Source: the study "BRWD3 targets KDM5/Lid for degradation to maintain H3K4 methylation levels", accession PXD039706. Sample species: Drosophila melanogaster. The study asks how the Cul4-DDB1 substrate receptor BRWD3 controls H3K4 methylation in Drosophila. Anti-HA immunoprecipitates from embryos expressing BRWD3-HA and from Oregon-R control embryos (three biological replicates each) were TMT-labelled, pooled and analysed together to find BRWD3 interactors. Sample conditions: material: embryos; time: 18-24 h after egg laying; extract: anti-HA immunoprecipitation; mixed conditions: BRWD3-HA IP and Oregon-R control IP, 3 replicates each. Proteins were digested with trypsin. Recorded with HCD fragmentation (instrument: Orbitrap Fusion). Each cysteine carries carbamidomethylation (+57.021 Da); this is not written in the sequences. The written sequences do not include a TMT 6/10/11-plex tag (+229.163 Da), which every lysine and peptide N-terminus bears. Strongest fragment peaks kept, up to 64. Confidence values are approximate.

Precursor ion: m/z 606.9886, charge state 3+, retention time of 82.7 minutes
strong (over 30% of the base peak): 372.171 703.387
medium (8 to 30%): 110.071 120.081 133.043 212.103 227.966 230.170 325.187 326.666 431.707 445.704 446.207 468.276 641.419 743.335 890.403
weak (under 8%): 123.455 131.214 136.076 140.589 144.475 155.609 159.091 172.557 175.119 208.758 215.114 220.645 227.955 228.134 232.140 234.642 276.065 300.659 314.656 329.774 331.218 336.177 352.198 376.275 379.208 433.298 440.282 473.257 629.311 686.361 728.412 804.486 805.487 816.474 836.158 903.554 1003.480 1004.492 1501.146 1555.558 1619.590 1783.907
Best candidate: THCDFLIPNLFGR
Match confidence: 0.99
Elemental formula: C80[13C]4H128N21[15N]O21S | Theoretical neutral mass: 1817.9450 Da | Protein match: Ecdysone-inducible gene E1 (ImpE1, Q9VSJ0) | Measured neutral mass: 1817.944 Da | Order not shown by the fragments: P8-L10
Identified fragments: 175.119 y1 +R, 232.140 y2 +G, 379.208 y3 +F, 703.387 y6 +PNL, 352.198 y6++, 816.474 y7 +I, 331.218 b1 +T, 468.276 b2 +H, 234.642 b2++, 314.656 b3++ +C, 743.335 b4 +D, 372.171 b4++, 890.403 b5 +F, 445.704 b5++, 1003.480 b6 +L, 215.114 y2-NH3, 686.361 y6-NH3, 440.282 a2, 212.103 int. PN, 228.134 int. NL, 276.065 int. CD, 325.187 int. IPN, 110.071 imm H, 120.081 imm F, 133.043 imm C(cam), 230.170 cleaved tag, 446.207 b5++ 13C, 1004.492 b6 13C